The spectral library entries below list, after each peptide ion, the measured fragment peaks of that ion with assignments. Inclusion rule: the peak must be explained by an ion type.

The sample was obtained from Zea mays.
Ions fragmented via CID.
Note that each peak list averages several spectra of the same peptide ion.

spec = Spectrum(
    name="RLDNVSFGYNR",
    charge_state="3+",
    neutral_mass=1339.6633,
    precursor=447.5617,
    data=[(187.107,0.077,"int VS"),(289.161,0.048,"y_2"),(385.211,0.222,"b_3"),(435.189,0.077,"y_3-NH3"),(452.211,0.096,"y_3"),(482.223,0.083,"b_4-NH3"),(492.209,0.063,"y_4-NH3"),(499.255,1.000,"b_4"),(509.239,0.584,"y_4"),(536.242,0.045,"y_9^2"),(598.326,0.233,"b_5"),(656.303,0.636,"y_5"),(657.360,0.158,"a_6"),(667.343,0.296,"b_6-H2O"),(685.358,0.231,"b_6"),(743.334,0.410,"y_6"),(889.438,0.081,"b_8")]
)
Confidence in the match: firm

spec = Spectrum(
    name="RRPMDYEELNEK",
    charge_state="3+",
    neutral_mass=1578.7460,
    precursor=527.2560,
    data=[(258.140,0.242,"y_2-H2O"),(276.150,0.112,"y_2"),(328.662,0.221,"b_5^2"),(390.191,0.096,"y_3"),(474.715,0.272,"b_7^2"),(486.254,0.049,"y_4-NH3"),(503.275,0.131,"y_4"),(521.578,0.237,"precursor-NH3^3"),(539.233,0.815,"b_8^2"),(595.777,0.700,"b_9^2"),(632.318,0.221,"y_5"),(639.293,0.491,"b_5-NH3"),(643.794,0.091,"b_10-H2O^2"),(644.281,0.067,"b_10-NH3^2"),(652.799,1.000,"b_10^2"),(656.318,0.048,"b_5"),(703.320,0.363,"y_11-H2O^2"),(708.808,0.060,"b_11-NH3^2"),(717.319,0.418,"b_11^2"),(717.816,0.467,"b_11^2 iso1"),(761.357,0.124,"y_6"),(802.351,0.110,"b_6-NH3"),(924.411,0.165,"y_7"),(1060.428,0.053,"b_8-NH3"),(1077.466,0.044,"b_8")]
)
Confidence in the match: firm